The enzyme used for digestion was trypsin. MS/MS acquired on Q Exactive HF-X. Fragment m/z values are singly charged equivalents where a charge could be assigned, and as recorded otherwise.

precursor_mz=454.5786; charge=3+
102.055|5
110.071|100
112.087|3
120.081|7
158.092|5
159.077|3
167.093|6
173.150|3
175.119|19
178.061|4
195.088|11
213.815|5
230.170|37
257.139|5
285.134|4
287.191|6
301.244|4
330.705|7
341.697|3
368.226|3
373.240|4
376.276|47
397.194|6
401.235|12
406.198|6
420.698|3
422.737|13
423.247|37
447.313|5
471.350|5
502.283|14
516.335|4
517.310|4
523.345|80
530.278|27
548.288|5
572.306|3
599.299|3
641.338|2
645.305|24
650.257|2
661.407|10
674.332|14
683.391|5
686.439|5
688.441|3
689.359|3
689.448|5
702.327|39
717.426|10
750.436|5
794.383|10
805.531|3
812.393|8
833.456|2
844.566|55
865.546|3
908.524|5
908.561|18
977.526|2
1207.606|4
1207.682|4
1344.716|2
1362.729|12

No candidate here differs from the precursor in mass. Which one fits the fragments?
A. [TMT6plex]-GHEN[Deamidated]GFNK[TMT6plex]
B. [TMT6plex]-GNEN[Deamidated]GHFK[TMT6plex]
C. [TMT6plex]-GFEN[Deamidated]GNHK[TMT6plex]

Answer: B
b and y ions matched: 2 for A, 9 for B and 2 for C.

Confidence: near certain
Assigned peaks: y1+ at 376.276, y2+ at 523.345, y3++ at 330.705, y4+ at 717.426, b1+ at 287.191, b2+ at 401.235, b3+ at 530.278, b4+ at 645.305, b5+ at 702.327, a2+ at 373.240, a3+ at 502.283, a5+ at 674.332, internal-GH-CO at 167.093, internal-GH at 195.088, internal-HF-CO at 257.139, internal-HF at 285.134, imm E at 102.055, imm H at 110.071, imm F at 120.081, cleaved tag at 230.170